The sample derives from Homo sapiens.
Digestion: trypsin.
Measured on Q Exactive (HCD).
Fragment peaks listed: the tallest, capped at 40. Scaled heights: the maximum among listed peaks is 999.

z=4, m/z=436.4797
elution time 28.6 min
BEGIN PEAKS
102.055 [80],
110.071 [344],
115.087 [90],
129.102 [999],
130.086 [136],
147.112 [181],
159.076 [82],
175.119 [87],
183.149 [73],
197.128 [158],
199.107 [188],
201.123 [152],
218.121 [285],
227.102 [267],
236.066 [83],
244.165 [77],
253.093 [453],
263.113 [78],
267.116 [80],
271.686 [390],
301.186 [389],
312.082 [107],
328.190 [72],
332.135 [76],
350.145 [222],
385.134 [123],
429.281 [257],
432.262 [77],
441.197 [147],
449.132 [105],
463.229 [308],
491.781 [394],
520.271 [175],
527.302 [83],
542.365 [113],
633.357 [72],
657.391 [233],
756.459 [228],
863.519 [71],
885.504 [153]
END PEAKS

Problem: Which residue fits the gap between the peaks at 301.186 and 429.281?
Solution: Between the peaks lies a gap of 128.095, matching lysine (K), for which the residue mass is 128.095.

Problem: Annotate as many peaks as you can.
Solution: 102.055 -> imm E; 129.102 -> y1-H2O; 130.086 -> y1-NH3; 147.112 -> y1; 244.165 -> y2; 271.686 -> y5²⁺; 301.186 -> y3; 328.190 -> y9³⁺; 385.134 -> b4-CH4SO; 429.281 -> y4; 432.262 -> y12³⁺; 441.197 -> int. PEVD; 449.132 -> b4; 491.781 -> y9²⁺; 527.302 -> y10²⁺; 542.365 -> y5; 657.391 -> y6; 756.459 -> y7; 885.504 -> y8

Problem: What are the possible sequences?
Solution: M(ox)EGDLKAPEVDIKGPK
Certainty: high
Other candidates: none

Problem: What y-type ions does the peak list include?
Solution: y1, y2, y3, y4, y5, y6, y7, y8, y9, y10 and y12.